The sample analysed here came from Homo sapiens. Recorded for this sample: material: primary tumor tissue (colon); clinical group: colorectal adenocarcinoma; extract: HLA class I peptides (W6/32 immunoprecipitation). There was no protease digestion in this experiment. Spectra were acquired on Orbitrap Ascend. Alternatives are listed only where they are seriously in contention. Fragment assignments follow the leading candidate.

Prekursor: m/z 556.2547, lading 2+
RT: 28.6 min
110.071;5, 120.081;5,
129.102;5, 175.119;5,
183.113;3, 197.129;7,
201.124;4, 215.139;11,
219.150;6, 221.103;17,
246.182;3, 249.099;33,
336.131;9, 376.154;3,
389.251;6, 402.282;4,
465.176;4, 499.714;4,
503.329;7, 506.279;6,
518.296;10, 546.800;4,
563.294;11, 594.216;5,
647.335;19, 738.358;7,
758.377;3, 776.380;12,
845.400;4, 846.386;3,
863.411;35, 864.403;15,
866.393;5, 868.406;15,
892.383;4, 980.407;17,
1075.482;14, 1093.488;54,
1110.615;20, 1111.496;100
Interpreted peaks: [(389.251, "y3"), (518.296, "y4"), (647.335, "y5"), (776.380, "y6"), (863.411, "y7"), (249.099, "b2"), (336.131, "b3"), (465.176, "b4"), (594.216, "b5"), (980.407, "b8"), (215.139, "y2-H2O"), (845.400, "y7-H2O"), (846.386, "y7-NH3"), (221.103, "a2"), (1111.496, "precursor"), (110.071, "immonium H")]
ID: (pyro)-QHSEEERTL
Assignment confidence: 99%
Mods: cyclisation to pyroglutamate on the N-terminus | Calculated mass: 1110.4942 Da | Bond coverage: 6 of 8 | Protein: Nuclear prelamin A recognition factor (NARF, Q9UHQ1) | Protein's organism: Homo sapiens | Neutral mass: 1110.495 Da | Residues whose order the peaks leave open: Q1-H2, R7-T8